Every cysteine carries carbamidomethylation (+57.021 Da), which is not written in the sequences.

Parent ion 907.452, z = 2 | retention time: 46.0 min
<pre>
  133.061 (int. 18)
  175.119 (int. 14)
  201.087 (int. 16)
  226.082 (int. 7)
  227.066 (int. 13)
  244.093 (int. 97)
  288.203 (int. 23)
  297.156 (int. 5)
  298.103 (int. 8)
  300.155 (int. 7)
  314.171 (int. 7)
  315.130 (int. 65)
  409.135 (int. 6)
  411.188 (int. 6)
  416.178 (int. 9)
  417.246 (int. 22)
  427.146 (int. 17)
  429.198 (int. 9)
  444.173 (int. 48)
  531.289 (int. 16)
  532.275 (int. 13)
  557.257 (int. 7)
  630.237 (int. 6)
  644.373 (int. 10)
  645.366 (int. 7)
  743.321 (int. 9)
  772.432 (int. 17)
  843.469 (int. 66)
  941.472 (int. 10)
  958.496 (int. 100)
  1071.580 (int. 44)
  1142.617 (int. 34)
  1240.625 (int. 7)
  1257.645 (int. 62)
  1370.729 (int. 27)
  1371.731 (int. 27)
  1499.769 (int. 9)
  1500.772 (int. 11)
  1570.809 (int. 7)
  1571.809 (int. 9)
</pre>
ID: DQAEIDALN[+0.9840]AQINELR
Estimated confidence: high
Mods: deamidation on N9; Elemental formula: C75H124N22O30; Matched intensity: 93%; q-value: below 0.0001; Neutral mass: 1812.889 Da; Order taken from the database: D1-Q2
Peak identities: 175.119 y1 | 201.087 AE internal | 226.082 b2-18 | 227.066 b2-17 | 244.093 b2 | 288.203 y2 | 298.103 b3-17 | 300.155 IDA internal | 314.171 AEI internal | 315.130 b3 | 416.178 a4 | 417.246 y3 | 427.146 b4-17 | 429.198 AEID internal | 444.173 b4 | 531.289 y4 | 557.257 b5 | 644.373 y5 | 743.321 b7 | 772.432 y6 | 843.469 y7 | 941.472 y8-17 | 958.496 y8 | 1071.580 y9 | 1142.617 y10 | 1240.625 y11-17 | 1257.645 y11 | 1370.729 y12 | 1371.731 y12 M+1 | 1499.769 y13 | 1500.772 y13 M+1 | 1570.809 y14 | 1571.809 y14 M+1

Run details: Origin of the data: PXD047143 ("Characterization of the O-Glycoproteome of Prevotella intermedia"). Sample origin: Prevotella intermedia ATCC 25611 = DSM 20706. Sample details: strain: ATCC 25611. The digestion used trypsin. Mass spectrometer: Orbitrap Fusion Lumos.